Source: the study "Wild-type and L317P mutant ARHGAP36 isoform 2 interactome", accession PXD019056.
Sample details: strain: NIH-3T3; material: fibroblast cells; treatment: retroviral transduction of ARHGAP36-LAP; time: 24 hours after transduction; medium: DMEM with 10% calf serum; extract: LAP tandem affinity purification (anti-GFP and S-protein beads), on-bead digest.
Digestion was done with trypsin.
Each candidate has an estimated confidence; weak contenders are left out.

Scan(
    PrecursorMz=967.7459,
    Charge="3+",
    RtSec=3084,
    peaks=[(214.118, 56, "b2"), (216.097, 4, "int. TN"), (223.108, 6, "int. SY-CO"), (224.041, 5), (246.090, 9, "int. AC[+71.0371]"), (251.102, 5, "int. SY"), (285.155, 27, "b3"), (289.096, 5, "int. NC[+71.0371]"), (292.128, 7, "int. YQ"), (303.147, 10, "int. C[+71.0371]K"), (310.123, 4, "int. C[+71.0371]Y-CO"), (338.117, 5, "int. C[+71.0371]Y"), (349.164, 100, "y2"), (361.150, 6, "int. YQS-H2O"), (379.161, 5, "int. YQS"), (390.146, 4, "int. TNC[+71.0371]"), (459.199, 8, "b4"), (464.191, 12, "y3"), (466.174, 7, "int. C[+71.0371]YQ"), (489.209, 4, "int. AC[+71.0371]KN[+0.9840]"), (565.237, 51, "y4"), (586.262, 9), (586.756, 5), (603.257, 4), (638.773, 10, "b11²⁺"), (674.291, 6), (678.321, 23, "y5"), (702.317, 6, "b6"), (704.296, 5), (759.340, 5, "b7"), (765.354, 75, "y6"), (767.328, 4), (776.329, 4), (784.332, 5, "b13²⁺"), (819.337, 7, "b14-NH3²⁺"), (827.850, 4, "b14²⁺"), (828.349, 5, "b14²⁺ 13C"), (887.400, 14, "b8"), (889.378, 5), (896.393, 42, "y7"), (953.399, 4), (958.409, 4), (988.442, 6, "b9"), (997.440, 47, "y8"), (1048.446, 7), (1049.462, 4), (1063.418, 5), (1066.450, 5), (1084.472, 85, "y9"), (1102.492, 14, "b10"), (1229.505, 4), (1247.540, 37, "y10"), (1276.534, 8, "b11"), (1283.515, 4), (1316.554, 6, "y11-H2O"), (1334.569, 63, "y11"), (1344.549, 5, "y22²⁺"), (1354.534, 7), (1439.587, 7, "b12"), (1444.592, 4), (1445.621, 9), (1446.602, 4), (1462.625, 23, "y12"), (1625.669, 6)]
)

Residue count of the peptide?
24 amino acid residues.

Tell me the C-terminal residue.
Residue: arginine (R).

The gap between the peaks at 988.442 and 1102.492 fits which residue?
Observed difference: 114.050. Matching residue: asparagine (N). Residue mass: 114.043.

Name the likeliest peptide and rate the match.
NVAC[+71.0371]KN[+0.9840]GQTNC[+71.0371]YQSYSTMSITDC[+71.0371]R (0.99)

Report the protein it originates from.
Ribonuclease pancreatic (RNASE1, P61823, Bos taurus), residues 88 to 111.